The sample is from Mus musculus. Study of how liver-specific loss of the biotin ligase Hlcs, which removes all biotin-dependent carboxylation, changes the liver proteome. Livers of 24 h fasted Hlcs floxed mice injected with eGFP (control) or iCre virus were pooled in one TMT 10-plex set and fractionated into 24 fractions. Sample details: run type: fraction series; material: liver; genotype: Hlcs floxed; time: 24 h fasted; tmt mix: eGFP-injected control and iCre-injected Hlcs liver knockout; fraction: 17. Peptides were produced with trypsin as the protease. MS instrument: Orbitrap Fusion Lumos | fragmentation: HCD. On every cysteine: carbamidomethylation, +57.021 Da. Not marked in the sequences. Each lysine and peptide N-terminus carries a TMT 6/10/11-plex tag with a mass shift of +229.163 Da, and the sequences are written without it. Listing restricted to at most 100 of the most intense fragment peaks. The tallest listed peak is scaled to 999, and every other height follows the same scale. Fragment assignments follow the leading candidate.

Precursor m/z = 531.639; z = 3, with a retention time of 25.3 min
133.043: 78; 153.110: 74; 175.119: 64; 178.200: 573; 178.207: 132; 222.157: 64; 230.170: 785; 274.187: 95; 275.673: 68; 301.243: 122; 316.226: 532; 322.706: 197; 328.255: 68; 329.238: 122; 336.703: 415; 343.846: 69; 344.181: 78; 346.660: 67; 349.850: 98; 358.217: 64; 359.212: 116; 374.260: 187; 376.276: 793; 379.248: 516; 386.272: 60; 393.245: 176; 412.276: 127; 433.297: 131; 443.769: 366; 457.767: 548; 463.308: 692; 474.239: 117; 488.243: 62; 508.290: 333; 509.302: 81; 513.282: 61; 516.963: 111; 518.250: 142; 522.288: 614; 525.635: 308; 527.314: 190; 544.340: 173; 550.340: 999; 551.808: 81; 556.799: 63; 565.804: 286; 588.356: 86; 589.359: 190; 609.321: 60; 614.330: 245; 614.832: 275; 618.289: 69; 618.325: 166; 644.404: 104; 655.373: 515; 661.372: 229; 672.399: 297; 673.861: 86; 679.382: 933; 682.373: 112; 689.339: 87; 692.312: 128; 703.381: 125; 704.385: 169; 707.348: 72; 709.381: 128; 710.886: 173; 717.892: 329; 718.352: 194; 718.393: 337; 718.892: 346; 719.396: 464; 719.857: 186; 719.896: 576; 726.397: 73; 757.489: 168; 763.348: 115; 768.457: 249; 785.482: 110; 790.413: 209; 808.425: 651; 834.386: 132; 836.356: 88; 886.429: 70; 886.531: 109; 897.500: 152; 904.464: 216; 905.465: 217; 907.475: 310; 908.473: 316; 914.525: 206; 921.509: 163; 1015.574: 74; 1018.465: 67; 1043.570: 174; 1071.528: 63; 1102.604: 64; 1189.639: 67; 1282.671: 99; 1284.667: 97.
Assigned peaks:
230.170  whole tag
275.673  y(3)^2+
336.703  b(4)^2+
376.276  y(1)
386.272  b(1)
393.245  b(5)^2+
457.767  b(6)^2+
463.308  y(2)
513.282  b(7)-H2O^2+
522.288  b(7)^2+
525.635  prec-H2O^3+
527.314  b(3)-NH3
544.340  b(3)
550.340  y(3)
556.799  b(8)-H2O^2+
565.804  b(8)^2+
609.321  b(9)^2+
644.404  a(4)
655.373  b(4)-NH3
661.372  y(4)-H2O
672.399  b(4)
679.382  y(4)
757.489  a(5)
768.457  b(5)-NH3
785.482  b(5)
790.413  y(5)-H2O
808.425  y(5)
886.531  a(6)
897.500  b(6)-NH3
914.525  b(6)
921.509  y(6)
1015.574  a(7)
1043.570  b(7)
First choice: RGTQLEESSK
Probability: 99%
PTMs: only the fixed ones; Molecular formula: C61[13C]8H119N17[15N]2O23; Calculated monoisotopic mass: 1591.8935 Da; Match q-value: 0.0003; Protein match: Ras association (RalGDS/AF-6) and pleckstrin homology domains 1 (Raph1, F2Z3U3); Measured neutral mass: 1591.895 Da